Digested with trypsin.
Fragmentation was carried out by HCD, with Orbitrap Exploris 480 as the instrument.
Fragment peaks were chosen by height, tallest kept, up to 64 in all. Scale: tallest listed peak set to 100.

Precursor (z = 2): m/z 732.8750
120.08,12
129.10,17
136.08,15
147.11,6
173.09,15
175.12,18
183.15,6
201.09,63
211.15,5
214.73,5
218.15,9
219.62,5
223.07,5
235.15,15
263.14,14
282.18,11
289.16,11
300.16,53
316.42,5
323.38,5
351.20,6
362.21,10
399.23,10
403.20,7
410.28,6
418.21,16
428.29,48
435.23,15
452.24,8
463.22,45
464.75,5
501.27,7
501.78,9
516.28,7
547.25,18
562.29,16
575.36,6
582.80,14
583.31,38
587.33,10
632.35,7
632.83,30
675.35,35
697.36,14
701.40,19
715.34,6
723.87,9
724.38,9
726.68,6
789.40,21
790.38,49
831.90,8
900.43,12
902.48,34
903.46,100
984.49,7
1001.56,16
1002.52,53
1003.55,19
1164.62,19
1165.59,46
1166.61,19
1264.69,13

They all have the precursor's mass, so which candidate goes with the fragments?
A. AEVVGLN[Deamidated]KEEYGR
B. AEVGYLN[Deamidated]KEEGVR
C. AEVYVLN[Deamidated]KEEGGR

C (AEVYVLN[Deamidated]KEEGGR). A count of matched b and y ions gives 8 for A, 7 for B and 17 for C.

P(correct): 0.98
Peak assignments: 136.08: immonium Y; 173.09: a2; 175.12: y1; 201.09: b2; 235.15: internal VY-28; 263.14: internal VY; 289.16: y3; 300.16: b3; 362.21: internal VYV; 418.21: y4; 435.23: a4; 452.24: y8^2; 463.22: b4; 501.78: y9^2; 547.25: y5; 562.29: b5; 583.31: y10^2; 632.83: y11^2; 675.35: y6; 697.36: y12^2; 723.87: precursor-18^2; 724.38: precursor-18^2 iso1; 790.38: y7; 903.46: y8; 1002.52: y9; 1165.59: y10; 1264.69: y11